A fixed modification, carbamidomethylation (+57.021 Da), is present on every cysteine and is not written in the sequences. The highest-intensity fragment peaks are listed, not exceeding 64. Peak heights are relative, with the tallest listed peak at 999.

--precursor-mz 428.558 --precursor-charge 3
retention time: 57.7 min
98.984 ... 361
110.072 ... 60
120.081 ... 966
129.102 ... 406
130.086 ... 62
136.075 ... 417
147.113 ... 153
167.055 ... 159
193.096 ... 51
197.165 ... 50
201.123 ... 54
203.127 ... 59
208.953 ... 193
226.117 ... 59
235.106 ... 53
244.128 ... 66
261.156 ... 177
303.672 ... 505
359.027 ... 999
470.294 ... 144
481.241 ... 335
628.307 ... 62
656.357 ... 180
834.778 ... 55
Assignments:
| m/z | ion |
|---|---|
| 120.081 | imm. F |
| 129.102 | y1-H2O |
| 130.086 | y1-NH3 |
| 136.075 | imm. Y |
| 147.113 | y1 |
| 244.128 | y2-NH3 |
| 261.156 | y2 |
| 470.294 | b4 |
| 481.241 | y4 |
| 628.307 | y5 |
| 656.357 | b6 |
Peptide call: KLDLADFGYNK (confidence 99%)
Chemical formula: C59H90N14O18
Cleavages seen: 5 of 10
Protein: GTPase Era (era, P37214)
Location: 286-296
Order not fixed by the main ion series: K1-L4, A5-D6, G8-Y9

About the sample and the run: The sample was prepared from Streptococcus mutans serotype C. Sample conditions: material: cytoplasmic membrane; medium: Terleckyj defined medium; genotype: wild type. Enzymatic digestion was performed using trypsin. Which instrument? Q Exactive HF.